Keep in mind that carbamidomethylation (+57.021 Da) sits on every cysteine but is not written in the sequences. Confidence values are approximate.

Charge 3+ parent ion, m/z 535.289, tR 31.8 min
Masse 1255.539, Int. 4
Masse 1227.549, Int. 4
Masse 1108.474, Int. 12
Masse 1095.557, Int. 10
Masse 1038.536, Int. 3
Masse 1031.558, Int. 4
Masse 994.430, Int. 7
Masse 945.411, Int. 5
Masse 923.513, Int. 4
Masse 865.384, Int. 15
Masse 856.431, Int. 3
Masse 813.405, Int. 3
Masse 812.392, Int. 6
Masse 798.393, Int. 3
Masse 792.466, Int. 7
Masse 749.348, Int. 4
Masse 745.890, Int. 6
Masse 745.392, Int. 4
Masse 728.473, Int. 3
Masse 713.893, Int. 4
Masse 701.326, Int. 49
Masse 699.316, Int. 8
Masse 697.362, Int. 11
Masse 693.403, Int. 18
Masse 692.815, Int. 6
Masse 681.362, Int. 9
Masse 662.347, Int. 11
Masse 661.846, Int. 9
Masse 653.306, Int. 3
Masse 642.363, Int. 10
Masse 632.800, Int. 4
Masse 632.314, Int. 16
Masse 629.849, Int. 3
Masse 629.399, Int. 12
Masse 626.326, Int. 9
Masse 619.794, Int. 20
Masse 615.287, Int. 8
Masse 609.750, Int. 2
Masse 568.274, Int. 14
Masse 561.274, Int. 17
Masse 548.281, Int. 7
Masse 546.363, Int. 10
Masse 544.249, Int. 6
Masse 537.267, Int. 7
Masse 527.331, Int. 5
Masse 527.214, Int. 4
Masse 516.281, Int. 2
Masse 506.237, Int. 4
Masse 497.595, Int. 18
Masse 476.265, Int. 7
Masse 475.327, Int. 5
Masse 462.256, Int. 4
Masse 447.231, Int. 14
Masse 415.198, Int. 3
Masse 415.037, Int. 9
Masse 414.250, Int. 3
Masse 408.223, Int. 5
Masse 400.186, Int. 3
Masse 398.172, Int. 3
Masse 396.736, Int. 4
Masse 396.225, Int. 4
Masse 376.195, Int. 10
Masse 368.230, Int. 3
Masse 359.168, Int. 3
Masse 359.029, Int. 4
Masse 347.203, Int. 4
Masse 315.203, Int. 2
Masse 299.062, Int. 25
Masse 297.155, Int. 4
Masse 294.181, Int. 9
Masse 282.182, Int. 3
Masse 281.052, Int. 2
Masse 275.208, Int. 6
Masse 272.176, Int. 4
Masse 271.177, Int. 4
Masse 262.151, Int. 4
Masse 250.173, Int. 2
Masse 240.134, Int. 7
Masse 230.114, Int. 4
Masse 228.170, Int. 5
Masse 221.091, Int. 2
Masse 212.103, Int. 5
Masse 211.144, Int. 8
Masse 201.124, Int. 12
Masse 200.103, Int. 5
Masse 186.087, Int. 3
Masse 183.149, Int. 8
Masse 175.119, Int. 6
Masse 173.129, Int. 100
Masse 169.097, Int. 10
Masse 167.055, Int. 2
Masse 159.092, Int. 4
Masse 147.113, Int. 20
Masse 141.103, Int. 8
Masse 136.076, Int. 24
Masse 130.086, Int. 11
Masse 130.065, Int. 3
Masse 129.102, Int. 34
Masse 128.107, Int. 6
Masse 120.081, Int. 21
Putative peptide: LPAAGVGDMVM(+15.99)ATVKK
Est. probability: 0.99
Elemental formula: C69H122N18O21S2
Intensity explained: 34%
Bonds covered: 13 of 15
Protein: Large ribosomal subunit protein uL14 (Rpl23, P62830)
Precursor neutral mass: 1602.845 Da
Order not fixed by the main ion series: G5-V6, T13-V14
Explained peaks:
- y1-H2O, 129.102
- y1, 147.113
- y6, 693.403
- y15(3+), 497.595
- y6-CH4SO, 629.399
- y1-NH3, 130.086
- y13(2+) iso1, 662.347
- y14(2+), 697.362
- y10, 1095.557
- y5, 546.363
- y13(2+), 661.846
- b8, 681.362
- y12(2+), 626.326
- b2, 211.144
- a2, 183.149
- y10(2+), 548.281
- internal PAA, 240.134
- y7, 792.466
- y15(2+), 745.890
- y2, 275.208
- b9, 812.392
- y4, 475.327
- internal AAG, 200.103
- y10-CH4SO, 1031.558
- internal PAAGV, 396.225
- internal PAAG, 297.155
- y6(2+), 347.203
- y8(2+), 462.256
- y15-CH4SO(2+), 713.893
- y7(2+), 396.736
- y8, 923.513
- y7-CH4SO, 728.473
- y13-CH4SO(2+), 629.849
- b3, 282.182
- y9, 1038.536
- y10-CH4SO(2+), 516.281
- y6-CH4SO(2+), 315.203

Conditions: Material from Mus musculus was analysed. Enzymatic digestion was performed using trypsin. Note that the data were acquired on Q Exactive with HCD fragmentation.